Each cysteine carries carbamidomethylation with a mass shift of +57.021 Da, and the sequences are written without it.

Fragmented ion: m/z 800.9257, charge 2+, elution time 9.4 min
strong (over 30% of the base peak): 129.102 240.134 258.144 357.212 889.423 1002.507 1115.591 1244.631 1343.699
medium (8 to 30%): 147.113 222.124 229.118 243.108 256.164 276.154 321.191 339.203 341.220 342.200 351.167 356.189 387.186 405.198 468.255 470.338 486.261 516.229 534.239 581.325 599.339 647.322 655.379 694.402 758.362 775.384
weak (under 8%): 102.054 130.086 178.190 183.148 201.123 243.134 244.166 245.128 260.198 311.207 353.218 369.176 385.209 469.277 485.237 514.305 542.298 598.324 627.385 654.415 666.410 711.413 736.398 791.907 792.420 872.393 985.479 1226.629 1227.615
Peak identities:
147.113,y1
276.154,y2
405.198,y3
534.239,y4
647.322,y5
775.384,y6
889.423,y7
1002.507,y8
1115.591,y9
1244.631,y10
1343.699,y11
736.398,y12^2
258.144,b2
357.212,b3
599.339,b5
129.102,y1-H2O
130.086,y1-NH3
387.186,y3-H2O
516.229,y4-H2O
758.362,y6-NH3
872.393,y7-NH3
985.479,y8-NH3
1226.629,y10-H2O
1227.615,y10-NH3
240.134,b2-H2O
339.203,b3-H2O
581.325,b5-H2O
102.054,a1
201.123,internal-VE-CO
229.118,internal-VE
243.108,internal-NQ
243.134,internal-EL
341.220,internal-LLN
342.200,internal-VEL
356.189,internal-LNQ
469.277,internal-LLNQ
485.237,internal-NQLE
Peptide matches:
* EKVELLNQLEEEK (99%)
Modifications: none
Theoretical neutral mass: 1599.8356 Da
Mass error: +0.8 ppm
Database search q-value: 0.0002
Precursor neutral mass: 1599.837 Da

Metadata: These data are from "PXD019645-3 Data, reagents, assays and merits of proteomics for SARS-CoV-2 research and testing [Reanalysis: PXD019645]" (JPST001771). The sample: material: cells. The enzyme used for digestion was trypsin. The peptides were measured on Orbitrap Fusion Lumos.